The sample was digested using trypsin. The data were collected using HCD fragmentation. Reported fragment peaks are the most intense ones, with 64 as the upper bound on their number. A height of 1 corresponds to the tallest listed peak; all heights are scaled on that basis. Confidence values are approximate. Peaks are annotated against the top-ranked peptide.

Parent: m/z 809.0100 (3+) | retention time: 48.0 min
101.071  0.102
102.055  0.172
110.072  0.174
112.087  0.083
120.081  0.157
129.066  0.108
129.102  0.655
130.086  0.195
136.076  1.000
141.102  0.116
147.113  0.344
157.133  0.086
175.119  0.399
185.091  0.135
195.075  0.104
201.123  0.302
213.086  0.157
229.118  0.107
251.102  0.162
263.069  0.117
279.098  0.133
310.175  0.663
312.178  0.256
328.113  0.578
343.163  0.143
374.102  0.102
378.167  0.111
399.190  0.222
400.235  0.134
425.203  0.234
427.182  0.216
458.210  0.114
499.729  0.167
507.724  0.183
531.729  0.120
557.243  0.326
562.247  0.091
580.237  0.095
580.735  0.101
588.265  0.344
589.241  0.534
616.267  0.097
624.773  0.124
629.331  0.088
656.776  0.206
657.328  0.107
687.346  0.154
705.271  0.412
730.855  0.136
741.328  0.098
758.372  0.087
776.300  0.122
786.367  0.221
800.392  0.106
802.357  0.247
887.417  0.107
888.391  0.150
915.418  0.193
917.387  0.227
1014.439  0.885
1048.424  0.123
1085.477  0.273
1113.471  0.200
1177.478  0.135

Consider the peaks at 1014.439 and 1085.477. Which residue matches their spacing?
Observed 71.038, residue mass 71.037, matched to alanine (A).

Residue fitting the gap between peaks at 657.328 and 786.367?
The residue matching the gap of 129.039 is glutamate (E), residue mass 129.043.

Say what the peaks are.
101.071  Q immonium
102.055  E immonium
112.087  R-NH3 immonium
129.102  y1-H2O
130.086  y1-NH3
136.076  Y immonium
147.113  y1
185.091  PD-CO internal
213.086  PD internal
251.102  DY-CO internal
263.069  M[+15.9949]D internal
279.098  DY internal
310.175  y2
328.113  PDD internal
378.167  DVY internal
400.235  b3
425.203  y3
427.182  PDDV internal
458.210  b7^2+
507.724  y8^2+
531.729  b8^2+
580.237  b9-H2O^2+
580.735  b9-NH3^2+
588.265  y4
589.241  b9^2+
616.267  y10-NH3^2+
624.773  y10^2+
629.331  a5
657.328  b5
705.271  PDDVYD internal
758.372  a6
786.367  b6
802.357  y6
887.417  a7
915.418  b7
917.387  y7
1014.439  y8
1085.477  y9
1113.471  b9-CH4SO
1177.478  b9

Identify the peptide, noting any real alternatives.
KRDQEEEM[+15.9949]DYAPDDVYDYK
Probability: 99%
Close rivals: none

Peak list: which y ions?
y1, y2, y3, y4, y6, y7, y8, y9 and y10.

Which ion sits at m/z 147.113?
The identity of the m/z 147.113 peak is y1: the last residue (K), charge 1+.

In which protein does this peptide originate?
RNA polymerase II-associated factor 1 homolog (PAF1, Q8N7H5), residues 272 to 290.